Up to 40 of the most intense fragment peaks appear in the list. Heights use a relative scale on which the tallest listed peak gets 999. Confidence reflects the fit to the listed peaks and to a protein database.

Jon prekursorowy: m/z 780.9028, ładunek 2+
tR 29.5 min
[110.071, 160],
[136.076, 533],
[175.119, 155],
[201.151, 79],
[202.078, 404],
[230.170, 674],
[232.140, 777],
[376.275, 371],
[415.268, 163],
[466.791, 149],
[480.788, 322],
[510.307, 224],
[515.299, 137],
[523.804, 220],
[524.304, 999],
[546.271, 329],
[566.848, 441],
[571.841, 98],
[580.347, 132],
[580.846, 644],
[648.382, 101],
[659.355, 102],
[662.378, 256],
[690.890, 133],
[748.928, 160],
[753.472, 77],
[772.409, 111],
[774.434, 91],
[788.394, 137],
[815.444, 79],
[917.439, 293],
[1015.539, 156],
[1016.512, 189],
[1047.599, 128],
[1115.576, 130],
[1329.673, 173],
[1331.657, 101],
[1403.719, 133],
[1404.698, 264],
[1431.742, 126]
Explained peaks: 175.119 is y1 +R, 232.140 is y2 +G, 1015.539 is y9, 546.271 is b3 +[TMT6plex]-SNN[Deamidated], 659.355 is b4 +I, 788.394 is b5 +E, 917.439 is b6 +E, 1016.512 is b7 +V, 1115.576 is b8 +V, 1329.673 is b10 +VN[Deamidated], 230.170 is tag ion
Candidates, best first:
1. [TMT6plex]-SNN[Deamidated]IEEVVVN[Deamidated]GR, 0.60
2. [TMT6plex]-SN[Deamidated]NIEEVVVN[Deamidated]GR, 0.25
The fragments leave the site open.
Precursor neutral mass: 1559.791 Da

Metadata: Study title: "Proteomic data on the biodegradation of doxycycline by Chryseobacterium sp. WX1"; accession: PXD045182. The sample is from Chryseobacterium sp. P567. Sample details: strain: WX1; material: cells; time: 24 h; medium: doxycycline degradation medium. Protease: trypsin. These are HCD spectra acquired on Orbitrap Exploris 480.